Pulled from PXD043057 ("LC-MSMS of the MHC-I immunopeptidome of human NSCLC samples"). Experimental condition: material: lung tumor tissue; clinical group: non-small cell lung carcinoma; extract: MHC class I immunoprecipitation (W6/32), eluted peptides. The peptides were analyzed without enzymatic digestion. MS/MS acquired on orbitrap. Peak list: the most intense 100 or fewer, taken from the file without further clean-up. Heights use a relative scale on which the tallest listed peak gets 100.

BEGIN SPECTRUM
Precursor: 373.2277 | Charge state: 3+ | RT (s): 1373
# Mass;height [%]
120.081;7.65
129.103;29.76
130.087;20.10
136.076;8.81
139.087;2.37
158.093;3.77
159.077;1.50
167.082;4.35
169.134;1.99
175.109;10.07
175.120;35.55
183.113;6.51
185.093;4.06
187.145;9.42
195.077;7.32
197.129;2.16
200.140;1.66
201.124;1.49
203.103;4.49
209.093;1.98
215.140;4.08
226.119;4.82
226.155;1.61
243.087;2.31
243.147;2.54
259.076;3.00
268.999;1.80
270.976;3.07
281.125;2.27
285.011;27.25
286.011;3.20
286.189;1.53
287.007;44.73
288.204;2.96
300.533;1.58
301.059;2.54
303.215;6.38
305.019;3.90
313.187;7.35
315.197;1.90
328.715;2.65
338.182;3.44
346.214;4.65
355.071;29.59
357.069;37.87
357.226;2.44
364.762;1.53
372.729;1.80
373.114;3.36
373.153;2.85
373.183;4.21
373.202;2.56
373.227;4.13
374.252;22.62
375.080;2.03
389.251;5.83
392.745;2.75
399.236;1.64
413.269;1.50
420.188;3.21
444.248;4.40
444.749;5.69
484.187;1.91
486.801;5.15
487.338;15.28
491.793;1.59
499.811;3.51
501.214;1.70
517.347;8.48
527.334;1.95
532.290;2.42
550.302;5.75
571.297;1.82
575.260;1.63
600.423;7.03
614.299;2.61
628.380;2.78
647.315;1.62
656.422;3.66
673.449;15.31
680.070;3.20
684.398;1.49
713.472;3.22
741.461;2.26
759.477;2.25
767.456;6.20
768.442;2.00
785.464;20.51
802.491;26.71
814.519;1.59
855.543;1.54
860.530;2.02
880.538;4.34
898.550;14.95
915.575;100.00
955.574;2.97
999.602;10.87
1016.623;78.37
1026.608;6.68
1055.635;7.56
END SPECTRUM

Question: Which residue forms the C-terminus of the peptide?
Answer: R, that is, arginine.

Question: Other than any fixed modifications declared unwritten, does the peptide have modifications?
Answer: Modifications to report: none.

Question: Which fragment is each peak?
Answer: 175.12 y1; 288.20 y2; 389.25 y3; 517.35 y4; 673.45 y5; 802.49 y6; 915.58 y7; 1016.62 y8; 203.10 b2; 158.09 y1-NH3; 656.42 y5-NH3; 328.72 y5-NH3²⁺; 785.46 y6-NH3; 392.75 y6-H2O²⁺; 898.55 y7-NH3; 999.60 y8-NH3; 499.81 y8-H2O²⁺; 185.09 b2-H2O; 175.11 a2; 373.23 p³⁺; 187.15 int. TL-CO; 197.13 int. TL-H2O; 215.14 int. TL; 399.24 int. LER; 527.33 int. LERK

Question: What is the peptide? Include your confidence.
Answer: TTLERKTLR
P(correct): 99%

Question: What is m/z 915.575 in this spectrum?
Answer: The annotation at m/z 915.575 is y7, which stands for the last 7 residues (LERKTLR), charge 1+.

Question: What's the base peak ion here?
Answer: That's y7 at m/z 915.575, in other words the last 7 residues (LERKTLR), charge 1+.

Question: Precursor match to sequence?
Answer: Against the calculated m/z of 373.2278, the error is -0.2 ppm.